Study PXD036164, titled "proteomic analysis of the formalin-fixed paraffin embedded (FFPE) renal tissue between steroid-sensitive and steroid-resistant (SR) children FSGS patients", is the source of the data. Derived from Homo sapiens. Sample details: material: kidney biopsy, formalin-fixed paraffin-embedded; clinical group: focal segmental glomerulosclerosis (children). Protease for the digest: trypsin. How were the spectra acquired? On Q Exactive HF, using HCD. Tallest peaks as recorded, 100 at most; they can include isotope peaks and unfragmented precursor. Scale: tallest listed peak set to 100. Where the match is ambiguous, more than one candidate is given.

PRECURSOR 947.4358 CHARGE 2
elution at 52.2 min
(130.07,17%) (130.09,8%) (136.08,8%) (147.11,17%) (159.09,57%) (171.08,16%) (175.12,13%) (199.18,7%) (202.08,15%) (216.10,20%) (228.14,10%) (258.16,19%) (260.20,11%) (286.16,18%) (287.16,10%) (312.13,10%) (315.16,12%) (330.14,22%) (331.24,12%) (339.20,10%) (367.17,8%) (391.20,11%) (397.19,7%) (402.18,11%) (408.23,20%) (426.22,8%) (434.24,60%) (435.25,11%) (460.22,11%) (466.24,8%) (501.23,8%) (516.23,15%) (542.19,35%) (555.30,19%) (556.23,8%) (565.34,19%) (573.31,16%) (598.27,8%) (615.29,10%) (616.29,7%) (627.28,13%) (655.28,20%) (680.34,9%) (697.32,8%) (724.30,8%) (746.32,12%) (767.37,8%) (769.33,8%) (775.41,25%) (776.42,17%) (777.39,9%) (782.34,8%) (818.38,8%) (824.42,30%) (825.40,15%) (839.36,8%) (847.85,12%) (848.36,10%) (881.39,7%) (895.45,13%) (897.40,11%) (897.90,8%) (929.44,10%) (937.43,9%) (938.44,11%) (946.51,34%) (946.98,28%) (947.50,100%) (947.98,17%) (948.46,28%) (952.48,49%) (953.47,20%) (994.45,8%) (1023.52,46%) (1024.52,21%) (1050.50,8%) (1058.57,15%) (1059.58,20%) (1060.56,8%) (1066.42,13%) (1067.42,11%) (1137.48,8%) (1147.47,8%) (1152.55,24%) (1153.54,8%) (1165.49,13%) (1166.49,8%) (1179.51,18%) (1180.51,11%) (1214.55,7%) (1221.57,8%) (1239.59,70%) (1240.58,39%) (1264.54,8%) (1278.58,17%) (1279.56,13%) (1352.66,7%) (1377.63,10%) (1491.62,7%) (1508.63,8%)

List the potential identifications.
VGSFC[+47.9847]LSEAGAGSDSFALK (90%)

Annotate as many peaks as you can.
y1 (147.11), y2 (260.20), y3 (331.24), y5 (565.34), y8 (824.42), y9 (895.45), y10 (952.48), y11 (1023.52), y12 (1152.55), y13 (1239.59), y14 (1352.66), y18^2 (897.90), b4 (391.20), b5 (542.19), b6 (655.28), y1-17 (130.09), y13-18 (1221.57), b7-18 (724.30), a6 (627.28), precursor-18^2 (938.44), int. AGS (216.10), y10+i (953.47), y11+i (1024.52)

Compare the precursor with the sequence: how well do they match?
Calculation gives m/z 947.4304, hence an error of +5.7 ppm.

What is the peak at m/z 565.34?
The m/z 565.34 peak is y5, meaning the last 5 residues (SFALK), charge 1+.